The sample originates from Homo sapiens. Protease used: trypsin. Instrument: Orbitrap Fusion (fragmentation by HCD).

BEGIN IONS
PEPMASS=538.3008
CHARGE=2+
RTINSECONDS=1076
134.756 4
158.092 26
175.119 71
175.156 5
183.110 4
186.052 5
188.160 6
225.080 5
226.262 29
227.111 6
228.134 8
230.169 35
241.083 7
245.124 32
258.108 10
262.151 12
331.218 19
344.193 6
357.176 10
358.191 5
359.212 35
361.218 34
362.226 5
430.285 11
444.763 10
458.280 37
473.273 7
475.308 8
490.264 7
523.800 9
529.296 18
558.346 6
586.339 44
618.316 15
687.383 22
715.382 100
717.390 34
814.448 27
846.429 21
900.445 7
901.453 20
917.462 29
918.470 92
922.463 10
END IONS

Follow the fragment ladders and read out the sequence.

The uncharged mass of the precursor at m/z 538.3008 (2+) is 1074.587 Da.

In the y series, reading runs from the C-terminus and begins at water plus a proton (19.018):
y1 175.119: +156.101 = R
y2 262.151: +87.032 = S
y3 361.218: +99.067 = V
y4 490.264: +129.046 = E
y5 618.316: +128.052 = Q
y6 717.390: +99.074 = V
What is left from the last y ion to MH+: 358.20 = E with the terminal +229.16

b series, N-terminal residue first, counted from a proton (1.007):
b1 359.212: +358.205 = E with the terminal +229.16
b2 458.280: +99.068 = V
b3 586.339: +128.059 = Q
b4 715.382: +129.043 = E
b5 814.448: +99.066 = V
Delta (MH+ - H2O - last b): 243.14 = a gap that fits R + S (order open)

The spectrum matches [TMT6plex]-EVQEVSR, whose calculated mass is 1074.587 Da.

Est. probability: 99%
Labelled peaks: [(158.092, "y1-NH3"), (175.119, "y1"), (228.134, "internal VQ"), (230.169, "tag ion"), (245.124, "y2-NH3"), (258.108, "internal QE"), (262.151, "y2"), (331.218, "a1"), (344.193, "y3-NH3"), (357.176, "internal VQE"), (359.212, "b1"), (361.218, "y3"), (430.285, "a2"), (458.280, "b2"), (490.264, "y4"), (529.296, "p-H2O^2"), (558.346, "a3"), (586.339, "b3"), (618.316, "y5"), (687.383, "a4"), (715.382, "b4"), (717.390, "y6"), (814.448, "b5")]